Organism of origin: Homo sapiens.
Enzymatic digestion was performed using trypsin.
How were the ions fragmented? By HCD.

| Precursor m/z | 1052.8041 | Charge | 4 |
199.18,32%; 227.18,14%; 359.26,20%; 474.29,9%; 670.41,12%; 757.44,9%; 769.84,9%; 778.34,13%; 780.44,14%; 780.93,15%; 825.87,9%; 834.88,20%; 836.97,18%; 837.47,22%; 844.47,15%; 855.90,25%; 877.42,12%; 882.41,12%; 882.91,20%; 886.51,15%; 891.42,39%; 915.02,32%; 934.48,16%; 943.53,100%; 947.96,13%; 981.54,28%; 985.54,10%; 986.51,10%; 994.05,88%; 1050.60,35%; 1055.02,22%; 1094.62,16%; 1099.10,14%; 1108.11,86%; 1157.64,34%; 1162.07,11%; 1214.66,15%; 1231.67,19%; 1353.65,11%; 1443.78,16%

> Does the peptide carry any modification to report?
No reportable modification.

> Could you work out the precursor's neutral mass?
4207.187 Da; that is (m/z − 1.00728) times 4.

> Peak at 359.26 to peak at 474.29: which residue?
A residue mass of 115.03, that of aspartate (D), matches the observed gap of 115.03.

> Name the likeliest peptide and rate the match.
LLGSYSDLHYGFLEDALVDLTGGVITNIHLHSSPVDLVK [99%]

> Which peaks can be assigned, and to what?
359.26: y3 +LVK | 474.29: y4 +D | 670.41: y6 +PV | 757.44: y7 +S | 844.47: y8 +S | 981.54: y9 +H | 1094.62: y10 +L | 1231.67: y11 +H | 780.44: y14++ +TNI | 836.97: y15++ +I | 886.51: y16++ +V | 915.02: y17++ +G | 943.53: y18++ +G | 994.05: y19++ +T | 1050.60: y20++ +L | 1108.11: y21++ +D | 1157.64: y22++ +V | 227.18: b2 +LL | 986.51: b9 | 1353.65: b12 +YGF | 855.90: b15++ +LED | 891.42: b16++ +A | 947.96: b17++ +L | 1055.02: b19++ +VD | 1162.07: b21++ +LT | 1214.66: y11-NH3 | 985.54: y19-NH3++ | 1099.10: y21-H2O++ | 882.41: b16-H2O++ | 199.18: a2 | 837.47: y15++ iso1 | 882.91: b16-H2O++ iso1

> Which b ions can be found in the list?
b2, b9, b12, b15, b16, b17, b19 and b21.

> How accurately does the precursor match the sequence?
The mass error is +0.8 ppm, as the calculated m/z is 1052.8033.